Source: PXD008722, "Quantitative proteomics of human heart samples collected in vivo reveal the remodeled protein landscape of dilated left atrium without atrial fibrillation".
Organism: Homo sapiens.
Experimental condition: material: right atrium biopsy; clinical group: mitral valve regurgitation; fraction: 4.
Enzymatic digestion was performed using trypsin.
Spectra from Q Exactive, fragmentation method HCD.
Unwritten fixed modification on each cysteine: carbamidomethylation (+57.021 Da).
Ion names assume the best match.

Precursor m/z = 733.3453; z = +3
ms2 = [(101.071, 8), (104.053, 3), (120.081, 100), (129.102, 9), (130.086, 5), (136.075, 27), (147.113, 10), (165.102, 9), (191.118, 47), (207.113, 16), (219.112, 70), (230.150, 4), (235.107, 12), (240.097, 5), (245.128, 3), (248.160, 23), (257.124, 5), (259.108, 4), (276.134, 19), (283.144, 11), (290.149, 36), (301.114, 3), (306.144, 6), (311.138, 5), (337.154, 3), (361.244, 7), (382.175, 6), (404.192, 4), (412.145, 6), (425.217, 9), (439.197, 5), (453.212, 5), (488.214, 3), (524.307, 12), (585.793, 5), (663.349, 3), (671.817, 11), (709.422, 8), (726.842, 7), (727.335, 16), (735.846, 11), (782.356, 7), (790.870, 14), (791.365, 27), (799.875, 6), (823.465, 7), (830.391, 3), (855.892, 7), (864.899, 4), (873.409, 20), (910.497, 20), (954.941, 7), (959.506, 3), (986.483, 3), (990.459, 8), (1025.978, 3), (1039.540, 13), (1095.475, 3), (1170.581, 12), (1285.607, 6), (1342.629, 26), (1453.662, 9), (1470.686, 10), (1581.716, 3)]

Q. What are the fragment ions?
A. {"147.113": "y1", "248.160": "y2", "361.244": "y3", "524.307": "y4", "709.422": "y6", "823.465": "y7", "910.497": "y8", "1039.540": "y9", "1170.581": "y10", "585.793": "y10²⁺", "1285.607": "y11", "1342.629": "y12", "671.817": "y12²⁺", "1470.686": "y13", "735.846": "y13²⁺", "799.875": "y14²⁺", "873.409": "y15²⁺", "954.941": "y16²⁺", "990.459": "y17²⁺", "1025.978": "y18²⁺", "219.112": "b2", "290.149": "b3", "453.212": "b4", "129.102": "y1-H2O", "130.086": "y1-NH3", "230.150": "y2-H2O", "1453.662": "y13-NH3", "726.842": "y13-H2O²⁺", "1581.716": "y14-NH3", "790.870": "y14-H2O²⁺", "791.365": "y14-NH3²⁺", "864.899": "y15-NH3²⁺", "191.118": "a2", "425.217": "a4", "727.335": "precursor-H2O³⁺", "207.113": "internal AY-CO", "235.107": "internal AY", "257.124": "internal QQ", "276.134": "internal FQ", "283.144": "internal YF-CO", "301.114": "internal QGD", "306.144": "internal AAY", "311.138": "internal YF", "382.175": "internal AYF", "404.192": "internal FQQ", "439.197": "internal YFQ", "101.071": "imm(Q)", "104.053": "imm(M)", "120.081": "imm(F)", "136.075": "imm(Y)"}

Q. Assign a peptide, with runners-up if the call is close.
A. FAAYFQQGDMESNGKYITK
How sure: confident